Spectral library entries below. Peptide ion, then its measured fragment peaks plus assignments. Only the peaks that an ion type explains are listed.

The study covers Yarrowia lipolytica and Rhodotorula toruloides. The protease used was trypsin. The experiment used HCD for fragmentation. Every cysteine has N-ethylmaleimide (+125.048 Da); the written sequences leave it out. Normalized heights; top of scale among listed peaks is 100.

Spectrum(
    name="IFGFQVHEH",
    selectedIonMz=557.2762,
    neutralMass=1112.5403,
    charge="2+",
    ms2=[(110.071, 4, "immonium H"), (120.080, 49, "immonium F"), (156.077, 5, "y_1"), (228.134, 3, "int(QV)"), (233.165, 71, "a_2"), (261.160, 21, "b_2"), (267.109, 9, "y_2-18"), (285.119, 5, "y_2"), (318.181, 11, "b_3"), (398.686, 4, "y_6^2"), (422.178, 19, "y_3"), (427.201, 18, "y_7^2"), (500.736, 41, "y_8^2"), (521.246, 9, "y_4"), (548.275, 4, "precursor-18^2"), (632.279, 4, "y_5-17"), (649.307, 12, "y_5"), (835.379, 5, "y_7-18"), (836.365, 3, "y_7-17"), (853.395, 100, "y_7"), (1000.462, 30, "y_8")]
)
Est. probability: 99%

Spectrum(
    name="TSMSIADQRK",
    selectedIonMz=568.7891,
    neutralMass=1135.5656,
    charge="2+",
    ms2=[(129.101, 11, "y_1-18"), (130.085, 7, "y_1-17"), (147.111, 6, "y_1"), (161.091, 19, "a_2"), (189.086, 36, "b_2"), (191.084, 9, "int(SM-28)"), (219.078, 7, "int(SM)"), (302.115, 18, "b_3-18"), (389.149, 21, "b_4-18"), (407.159, 15, "b_4"), (409.229, 30, "y_7^2"), (431.271, 53, "y_3"), (474.749, 60, "y_8^2"), (518.264, 37, "y_9^2"), (546.297, 28, "y_4"), (559.783, 17, "precursor-18^2"), (617.335, 100, "y_5"), (730.419, 42, "y_6"), (817.451, 100, "y_7"), (948.490, 47, "y_8")]
)
Est. probability: 99%

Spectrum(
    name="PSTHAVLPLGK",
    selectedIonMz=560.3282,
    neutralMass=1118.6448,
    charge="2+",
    ms2=[(110.070, 16, "immonium H"), (129.101, 23, "y_1-18"), (130.085, 13, "y_1-17"), (147.112, 21, "y_1"), (157.096, 14, "a_2"), (167.080, 12, "b_2-18"), (183.148, 93, "int(LP-28)"), (185.091, 18, "b_2"), (186.122, 15, "y_2-18"), (204.133, 77, "y_2"), (211.143, 38, "int(LP)"), (239.113, 9, "int(TH)"), (268.128, 19, "b_3-18"), (317.217, 12, "y_3"), (395.203, 16, "a_4"), (396.259, 8, "y_4-18"), (402.223, 15, "b_8^2"), (414.270, 100, "y_4"), (417.762, 52, "y_8^2"), (423.197, 19, "b_4"), (459.282, 25, "y_9-18^2"), (466.238, 8, "a_5"), (468.286, 54, "y_9^2"), (494.234, 34, "b_5"), (502.797, 9, "y_10-18^2"), (511.802, 41, "y_10^2"), (527.354, 38, "y_5"), (551.324, 42, "precursor-18^2"), (593.302, 49, "b_6"), (626.422, 36, "y_6"), (678.392, 10, "a_7"), (697.459, 74, "y_7"), (706.387, 72, "b_7"), (803.434, 9, "b_8"), (834.517, 37, "y_8"), (916.524, 28, "b_9"), (935.561, 21, "y_9"), (973.541, 17, "b_10")]
)
Est. probability: 99%